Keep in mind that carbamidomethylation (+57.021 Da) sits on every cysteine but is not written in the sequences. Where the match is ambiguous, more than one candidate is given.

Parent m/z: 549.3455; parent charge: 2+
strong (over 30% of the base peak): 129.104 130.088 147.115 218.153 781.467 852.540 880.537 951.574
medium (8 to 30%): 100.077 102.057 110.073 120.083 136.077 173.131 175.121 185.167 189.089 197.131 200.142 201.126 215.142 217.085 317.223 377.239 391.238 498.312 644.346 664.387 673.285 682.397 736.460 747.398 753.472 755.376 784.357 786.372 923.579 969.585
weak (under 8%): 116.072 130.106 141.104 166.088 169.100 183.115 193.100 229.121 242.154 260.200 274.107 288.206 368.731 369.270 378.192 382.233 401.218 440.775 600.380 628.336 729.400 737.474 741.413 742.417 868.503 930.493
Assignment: VLREPSVVAK, very high
Elemental formula: C49H88N14O14; Theoretical neutral mass: 1096.6604 Da; Explained intensity: 70%; Order not fixed by the main ion series: V1-R3, P5-S6
Fragment assignments: 147.115 y1 | 218.153 y2 | 317.223 y3 | 600.380 y6 | 369.270 b3 | 498.312 b4 | 682.397 b6 | 781.467 b7 | 391.238 b7(2+) | 880.537 b8 | 440.775 b8(2+) | 951.574 b9 | 129.104 y1-H2O | 130.088 y1-NH3 | 200.142 y2-H2O | 201.126 y2-NH3 | 868.503 y8-NH3 | 664.387 b6-H2O | 382.233 b7-H2O(2+) | 185.167 a2 | 753.472 a7 | 852.540 a8 | 923.579 a9 | 102.057 immonium E | 130.106 y1-H2O iso1

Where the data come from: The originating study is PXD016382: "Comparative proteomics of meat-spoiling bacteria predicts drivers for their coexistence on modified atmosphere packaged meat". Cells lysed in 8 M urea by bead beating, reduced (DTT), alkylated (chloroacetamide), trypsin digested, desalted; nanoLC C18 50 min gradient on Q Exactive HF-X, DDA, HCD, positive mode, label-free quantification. Recorded for this sample: material: bacterial cells; medium: meat simulation medium; time: exponential growth phase. The protein sample was treated with trypsin for digestion. Instrument = Q Exactive HF-X; fragmentation = HCD.